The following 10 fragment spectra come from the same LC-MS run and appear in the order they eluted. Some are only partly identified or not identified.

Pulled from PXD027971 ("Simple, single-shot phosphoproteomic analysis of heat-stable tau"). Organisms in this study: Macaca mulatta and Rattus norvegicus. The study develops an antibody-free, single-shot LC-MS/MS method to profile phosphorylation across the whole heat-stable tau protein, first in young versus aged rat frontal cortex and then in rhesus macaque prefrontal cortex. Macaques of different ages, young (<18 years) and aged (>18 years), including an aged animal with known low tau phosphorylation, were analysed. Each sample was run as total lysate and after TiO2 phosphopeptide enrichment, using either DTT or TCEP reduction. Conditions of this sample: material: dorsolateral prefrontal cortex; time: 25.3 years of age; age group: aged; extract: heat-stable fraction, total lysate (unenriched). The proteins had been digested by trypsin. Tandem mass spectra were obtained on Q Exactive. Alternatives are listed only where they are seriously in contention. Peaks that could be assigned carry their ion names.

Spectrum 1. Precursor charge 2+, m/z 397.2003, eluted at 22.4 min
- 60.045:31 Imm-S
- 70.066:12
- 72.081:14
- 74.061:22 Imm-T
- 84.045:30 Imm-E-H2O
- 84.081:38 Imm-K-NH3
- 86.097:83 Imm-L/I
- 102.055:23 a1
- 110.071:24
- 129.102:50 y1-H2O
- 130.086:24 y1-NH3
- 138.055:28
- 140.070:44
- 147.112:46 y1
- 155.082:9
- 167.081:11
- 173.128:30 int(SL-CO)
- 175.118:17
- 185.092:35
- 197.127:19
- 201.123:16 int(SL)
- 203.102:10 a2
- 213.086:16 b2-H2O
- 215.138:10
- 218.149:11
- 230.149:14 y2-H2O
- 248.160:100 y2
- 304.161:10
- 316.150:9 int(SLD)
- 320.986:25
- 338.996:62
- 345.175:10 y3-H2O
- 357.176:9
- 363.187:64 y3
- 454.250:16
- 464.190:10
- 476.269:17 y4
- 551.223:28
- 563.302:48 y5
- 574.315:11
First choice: ETSLDTK - 90%
Elemental formula: C32H56N8O15 | Matched intensity: 63% | Cleavages seen: 5 of 6

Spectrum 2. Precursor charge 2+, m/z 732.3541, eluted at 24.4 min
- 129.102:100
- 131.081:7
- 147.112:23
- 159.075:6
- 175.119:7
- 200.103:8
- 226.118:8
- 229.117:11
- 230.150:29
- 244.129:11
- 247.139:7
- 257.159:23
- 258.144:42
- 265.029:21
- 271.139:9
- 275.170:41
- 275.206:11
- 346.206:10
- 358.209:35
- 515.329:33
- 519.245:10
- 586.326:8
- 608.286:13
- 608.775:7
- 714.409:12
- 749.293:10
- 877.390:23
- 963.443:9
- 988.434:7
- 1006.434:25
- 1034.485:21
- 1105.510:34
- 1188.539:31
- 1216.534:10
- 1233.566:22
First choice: unassigned

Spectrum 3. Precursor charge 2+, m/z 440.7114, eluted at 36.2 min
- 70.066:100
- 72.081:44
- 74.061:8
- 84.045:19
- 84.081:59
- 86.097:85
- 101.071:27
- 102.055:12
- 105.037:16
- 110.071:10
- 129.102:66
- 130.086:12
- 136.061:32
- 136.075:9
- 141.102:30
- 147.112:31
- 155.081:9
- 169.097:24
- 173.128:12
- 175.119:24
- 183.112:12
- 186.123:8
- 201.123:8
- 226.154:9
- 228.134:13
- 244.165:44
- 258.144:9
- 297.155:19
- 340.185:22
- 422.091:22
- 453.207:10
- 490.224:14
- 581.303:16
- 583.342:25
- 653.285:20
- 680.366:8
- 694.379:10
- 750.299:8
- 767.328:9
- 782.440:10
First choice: no confident match

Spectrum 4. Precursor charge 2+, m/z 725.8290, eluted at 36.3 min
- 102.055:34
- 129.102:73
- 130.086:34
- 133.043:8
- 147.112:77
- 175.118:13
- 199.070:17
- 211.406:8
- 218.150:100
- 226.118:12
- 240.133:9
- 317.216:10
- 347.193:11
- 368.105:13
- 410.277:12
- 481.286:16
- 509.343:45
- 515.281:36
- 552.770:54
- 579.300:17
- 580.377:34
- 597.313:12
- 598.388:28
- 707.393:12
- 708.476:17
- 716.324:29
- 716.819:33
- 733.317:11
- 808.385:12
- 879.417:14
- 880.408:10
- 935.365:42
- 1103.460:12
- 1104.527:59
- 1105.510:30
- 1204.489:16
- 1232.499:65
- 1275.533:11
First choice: no confident match

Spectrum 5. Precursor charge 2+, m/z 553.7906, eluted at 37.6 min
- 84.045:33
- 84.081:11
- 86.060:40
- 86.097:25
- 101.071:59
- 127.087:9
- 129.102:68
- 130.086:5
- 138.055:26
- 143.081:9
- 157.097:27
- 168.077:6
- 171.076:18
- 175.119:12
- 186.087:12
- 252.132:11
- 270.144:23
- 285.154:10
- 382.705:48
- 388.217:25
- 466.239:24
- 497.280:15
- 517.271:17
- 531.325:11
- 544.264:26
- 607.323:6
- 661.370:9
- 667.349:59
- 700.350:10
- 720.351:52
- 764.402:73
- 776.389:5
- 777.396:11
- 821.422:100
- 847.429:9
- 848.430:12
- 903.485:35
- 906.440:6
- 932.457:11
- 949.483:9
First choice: unassigned

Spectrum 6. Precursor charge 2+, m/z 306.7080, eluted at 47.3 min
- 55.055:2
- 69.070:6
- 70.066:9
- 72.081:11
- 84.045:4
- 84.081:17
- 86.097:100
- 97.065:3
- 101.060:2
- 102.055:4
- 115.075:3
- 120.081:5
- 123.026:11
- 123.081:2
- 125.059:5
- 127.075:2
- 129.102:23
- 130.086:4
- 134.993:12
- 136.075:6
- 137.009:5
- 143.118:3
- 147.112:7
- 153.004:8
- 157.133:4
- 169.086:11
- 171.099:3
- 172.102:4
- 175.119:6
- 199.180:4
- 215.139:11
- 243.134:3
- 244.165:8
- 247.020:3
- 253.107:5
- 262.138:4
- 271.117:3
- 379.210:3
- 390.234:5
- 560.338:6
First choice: none found

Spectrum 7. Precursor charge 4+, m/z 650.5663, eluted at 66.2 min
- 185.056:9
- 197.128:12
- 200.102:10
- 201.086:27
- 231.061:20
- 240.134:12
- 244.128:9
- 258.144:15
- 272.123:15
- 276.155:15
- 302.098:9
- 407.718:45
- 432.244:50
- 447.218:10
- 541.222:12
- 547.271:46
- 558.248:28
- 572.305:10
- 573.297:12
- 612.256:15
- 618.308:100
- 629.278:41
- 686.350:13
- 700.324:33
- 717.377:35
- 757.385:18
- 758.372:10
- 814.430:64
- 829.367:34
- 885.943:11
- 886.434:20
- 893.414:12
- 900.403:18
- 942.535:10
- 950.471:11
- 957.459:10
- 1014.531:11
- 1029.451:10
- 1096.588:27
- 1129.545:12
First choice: unassigned

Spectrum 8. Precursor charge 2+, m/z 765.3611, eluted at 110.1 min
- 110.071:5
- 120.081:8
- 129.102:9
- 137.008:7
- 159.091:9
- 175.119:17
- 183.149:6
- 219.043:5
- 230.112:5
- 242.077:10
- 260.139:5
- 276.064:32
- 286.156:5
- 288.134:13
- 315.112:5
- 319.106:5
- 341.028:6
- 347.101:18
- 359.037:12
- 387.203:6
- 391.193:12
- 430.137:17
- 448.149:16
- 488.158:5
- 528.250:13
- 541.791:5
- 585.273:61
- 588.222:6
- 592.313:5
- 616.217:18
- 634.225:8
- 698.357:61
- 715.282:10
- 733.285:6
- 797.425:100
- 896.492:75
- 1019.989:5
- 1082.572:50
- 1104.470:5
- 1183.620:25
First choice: unassigned

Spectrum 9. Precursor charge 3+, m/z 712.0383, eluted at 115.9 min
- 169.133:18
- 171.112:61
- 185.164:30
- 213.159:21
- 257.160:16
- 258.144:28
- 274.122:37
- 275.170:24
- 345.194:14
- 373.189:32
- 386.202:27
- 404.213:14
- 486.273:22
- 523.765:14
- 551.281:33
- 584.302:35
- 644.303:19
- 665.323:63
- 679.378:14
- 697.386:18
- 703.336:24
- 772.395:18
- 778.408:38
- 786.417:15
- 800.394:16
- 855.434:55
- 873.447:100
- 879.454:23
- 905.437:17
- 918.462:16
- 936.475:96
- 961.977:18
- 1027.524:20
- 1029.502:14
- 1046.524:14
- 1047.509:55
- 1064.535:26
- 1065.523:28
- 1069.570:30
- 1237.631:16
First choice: unknown

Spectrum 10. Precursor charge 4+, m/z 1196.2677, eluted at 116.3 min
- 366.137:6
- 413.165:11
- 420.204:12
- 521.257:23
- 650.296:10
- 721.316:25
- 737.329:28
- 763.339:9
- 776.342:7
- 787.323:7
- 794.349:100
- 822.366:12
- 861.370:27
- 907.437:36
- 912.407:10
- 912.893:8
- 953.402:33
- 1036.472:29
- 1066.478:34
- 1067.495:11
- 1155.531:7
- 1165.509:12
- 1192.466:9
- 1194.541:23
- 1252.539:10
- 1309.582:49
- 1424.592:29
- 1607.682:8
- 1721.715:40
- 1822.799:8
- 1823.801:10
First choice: no confident match